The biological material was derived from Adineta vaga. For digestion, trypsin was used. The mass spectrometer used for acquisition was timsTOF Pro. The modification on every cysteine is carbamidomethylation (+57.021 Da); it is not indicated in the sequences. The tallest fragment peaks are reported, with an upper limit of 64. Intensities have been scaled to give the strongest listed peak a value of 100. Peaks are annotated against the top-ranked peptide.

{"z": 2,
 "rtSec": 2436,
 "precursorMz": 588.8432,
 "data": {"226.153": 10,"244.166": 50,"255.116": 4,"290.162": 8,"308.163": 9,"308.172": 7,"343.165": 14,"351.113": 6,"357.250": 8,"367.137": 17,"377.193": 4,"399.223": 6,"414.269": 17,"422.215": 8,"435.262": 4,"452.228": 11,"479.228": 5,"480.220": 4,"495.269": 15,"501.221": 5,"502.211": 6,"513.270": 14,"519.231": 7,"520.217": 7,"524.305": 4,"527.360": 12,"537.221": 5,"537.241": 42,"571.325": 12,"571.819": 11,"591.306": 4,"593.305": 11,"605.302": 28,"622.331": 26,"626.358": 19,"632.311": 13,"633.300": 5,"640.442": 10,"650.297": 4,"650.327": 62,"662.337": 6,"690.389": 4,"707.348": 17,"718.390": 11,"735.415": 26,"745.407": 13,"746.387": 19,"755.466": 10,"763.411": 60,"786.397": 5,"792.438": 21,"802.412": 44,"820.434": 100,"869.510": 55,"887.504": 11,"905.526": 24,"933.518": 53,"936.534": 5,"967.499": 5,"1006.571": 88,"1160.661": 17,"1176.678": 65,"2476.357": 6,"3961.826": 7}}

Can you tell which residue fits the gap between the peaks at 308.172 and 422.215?
The peaks are 114.043 apart, matching asparagine (N) with residue mass 114.043.

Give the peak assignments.
244.166: y2+; 357.250: y3+; 414.269: y4+; 527.360: y5+; 640.442: y6+; 755.466: y7+; 869.510: y8+; 435.262: y8++; 1006.571: y9+; 308.172: b3+; 422.215: b4+; 537.241: b5+; 650.327: b6+; 763.411: b7+; 820.434: b8+; 933.518: b9+; 290.162: b3-H2O+; 519.231: b5-H2O+; 520.217: b5-NH3+; 632.311: b6-H2O+; 633.300: b6-NH3+; 745.407: b7-H2O+; 746.387: b7-NH3+; 622.331: a6+; 735.415: a7+; 792.438: a8+; 905.526: a9+; 1176.678: prec+; 367.137: internal HND; 399.223: internal DILG; 480.220: internal LHND

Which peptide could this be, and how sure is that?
{"GLHNDILGLPK": "high, 99%"}

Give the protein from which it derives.
NmrA-like domain-containing protein (EDS130_LOCUS32011, A0A814ZTY6, Adineta ricciae), residues 305 to 315 (not unique: other genes encoding it, 1).

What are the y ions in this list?
y2, y3, y4, y5, y6, y7, y8 and y9.